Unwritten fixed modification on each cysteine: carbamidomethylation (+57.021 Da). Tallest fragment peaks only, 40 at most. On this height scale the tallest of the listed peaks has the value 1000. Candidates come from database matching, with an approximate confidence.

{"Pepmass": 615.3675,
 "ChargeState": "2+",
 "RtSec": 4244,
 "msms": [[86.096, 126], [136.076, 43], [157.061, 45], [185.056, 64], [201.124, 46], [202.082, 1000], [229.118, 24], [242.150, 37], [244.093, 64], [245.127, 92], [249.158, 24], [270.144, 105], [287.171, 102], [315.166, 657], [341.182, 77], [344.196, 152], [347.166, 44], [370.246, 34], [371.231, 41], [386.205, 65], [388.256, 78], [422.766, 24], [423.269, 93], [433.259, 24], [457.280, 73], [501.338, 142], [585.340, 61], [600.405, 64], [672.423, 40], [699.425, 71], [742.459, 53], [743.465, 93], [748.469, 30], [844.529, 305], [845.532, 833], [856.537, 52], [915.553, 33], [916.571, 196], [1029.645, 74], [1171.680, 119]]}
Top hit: SNLAPFVLQLK [0.99]
Modified residues: none | Error: +2.0 ppm | Intensity explained: 59% | Cleavages seen: 6 of 10 | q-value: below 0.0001 | Protein match: RNA helicase (SMACR_06726, A0A8S8ZT59) | Position in protein: 401-411 | Order not fixed by the main ion series: S1-N2, P5-F6, Q9-K11
Annotated peaks:
* 202.082 = b2+
* 315.166 = b3+
* 844.529 = y7+
* 344.196 = internal PFV
* 501.338 = y4+
* 86.096 = imm(L/I)
* 287.171 = a3+
* 245.127 = internal PF
* 388.256 = y3+
* 457.280 = internal PFVL
* 386.205 = b4+
* 600.405 = y5+
* 185.056 = b2-NH3+
* 585.340 = internal PFVLQ
* 371.231 = y3-NH3+
* 242.150 = internal LQ
* 370.246 = y3-H2O+
* 915.553 = y8+
* 422.766 = y7++

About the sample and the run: Sample organism: Sordaria macrospora. Conditions of this sample: strain: R19027 (wild type); genotype: wild type; genome: PRJNA391581; material: mycelium; time: 7 days; medium: BMM liquid medium; method: trypsin digestion, pH 8. Digestion: trypsin.